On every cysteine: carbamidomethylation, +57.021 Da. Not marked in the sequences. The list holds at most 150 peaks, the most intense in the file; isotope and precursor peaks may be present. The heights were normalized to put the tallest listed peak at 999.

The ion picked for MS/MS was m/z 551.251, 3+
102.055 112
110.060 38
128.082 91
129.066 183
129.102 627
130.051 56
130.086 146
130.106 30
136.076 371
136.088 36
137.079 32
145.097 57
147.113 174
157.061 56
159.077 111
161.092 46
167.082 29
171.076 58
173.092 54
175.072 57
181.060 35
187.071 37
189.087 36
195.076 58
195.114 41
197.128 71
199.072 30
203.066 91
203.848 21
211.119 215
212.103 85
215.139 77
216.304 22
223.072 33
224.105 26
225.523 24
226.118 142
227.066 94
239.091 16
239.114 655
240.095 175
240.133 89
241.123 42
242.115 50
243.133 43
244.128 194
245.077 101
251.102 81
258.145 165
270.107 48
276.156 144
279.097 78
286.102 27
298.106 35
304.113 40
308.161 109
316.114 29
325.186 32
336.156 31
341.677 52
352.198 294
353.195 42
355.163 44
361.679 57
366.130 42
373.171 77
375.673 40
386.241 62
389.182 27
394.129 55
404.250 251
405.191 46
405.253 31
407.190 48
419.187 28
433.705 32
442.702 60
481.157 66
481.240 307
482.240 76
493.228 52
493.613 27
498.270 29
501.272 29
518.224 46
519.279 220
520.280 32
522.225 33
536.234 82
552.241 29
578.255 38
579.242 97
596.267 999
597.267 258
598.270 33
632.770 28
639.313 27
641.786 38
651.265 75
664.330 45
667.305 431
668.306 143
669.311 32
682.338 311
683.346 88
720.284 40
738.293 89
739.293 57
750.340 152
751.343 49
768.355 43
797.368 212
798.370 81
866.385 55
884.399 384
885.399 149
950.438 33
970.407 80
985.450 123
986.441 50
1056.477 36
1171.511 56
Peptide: QQIE(-18.01)DATSDYDKEK
Assignment confidence: likely
Alternatives: QQIED(-18.01)ATSDYDKEK [unlikely]
Too few site-determining ions to place the modification firmly.
Assignments for the leading candidate: y1+ +K at 147.113, y2+ +E at 276.156, y3+ +K at 404.250, y4+ +D at 519.279, y5+ +Y at 682.338, y5++ at 341.677, y6+ +D at 797.368, y7+ +S at 884.399, y7++ at 442.702, y8+ +T at 985.450, y8++ at 493.228, y9+ +A at 1056.477, y10+ +D at 1171.511, b4+ at 481.240, b5+ +D at 596.267, b6+ +A at 667.305, b7+ +T at 768.355, b9+ +SD at 970.407, y1-H2O+ at 129.102, y1-NH3+ at 130.086, y2-H2O+ at 258.145, y3-H2O+ at 386.241, y4-H2O+ at 501.272, y5-H2O+ at 664.330, y7-H2O+ at 866.385, y7-H2O++ at 433.705, y11-H2O++ at 632.770, b2-H2O+ at 239.114, b2-NH3+ at 240.095, b3-H2O+ at 352.198, b5-H2O+ at 578.255, b5-NH3+ at 579.242, b7-H2O+ at 750.340, a6+ at 639.313, int(AT-CO) at 145.097, int(DA-CO) at 159.077, int(TS-CO) at 161.092, int(TS-H2O) at 171.076, int(AT) at 173.092, int(SD-CO) at 175.072, int(DA) at 187.071, int(TS) at 189.087, int(E(-18.01)D-CO) at 199.072, int(SD) at 203.066, int(E(-18.01)D) at 227.066, int(DK) at 244.128, int(DY-CO) at 251.102, int(DY) at 279.097, int(TSD-H2O) at 286.102, int(E(-18.01)DA) at 298.106, int(TSD) at 304.113, int(DKE-H2O) at 355.163, int(SDY) at 366.130, int(DKE) at 373.171, int(YDK) at 407.190, int(SDYD) at 481.157, int(YDKE) at 536.234, immonium E at 102.055, immonium Y at 136.076, y1-H2O+ iso1 at 130.106, immonium Y iso1 at 137.079, y3+ iso1 at 405.253, b4+ iso1 at 482.240, y4+ iso1 at 520.280, b5+ iso1 at 597.267, b5+ iso2 at 598.270, b6+ iso1 at 668.306, b6+ iso2 at 669.311, y5+ iso1 at 683.346, b7-H2O+ iso1 at 751.343, y6+ iso1 at 798.370, y7+ iso1 at 885.399

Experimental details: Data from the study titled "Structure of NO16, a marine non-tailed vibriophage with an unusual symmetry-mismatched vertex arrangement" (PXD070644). Species listed for the study: Vibrio anguillarum and Elsinorevirus NO16. The study solves the cryo-EM structure of the non-tailed marine vibriophage NO16 and uses proteomics to identify the proteins in the virion. One run is the whole purified virion preparation. The other is a 60 kDa SDS-PAGE band excised to identify contaminants of the purification. Conditions of this sample: material: SDS-PAGE gel band (60 kDa) of purified phage preparation; extract: in-gel trypsin digestion. Enzymatic digestion was performed using trypsin. Acquisition details: instrument Orbitrap Exploris 240, fragmentation HCD.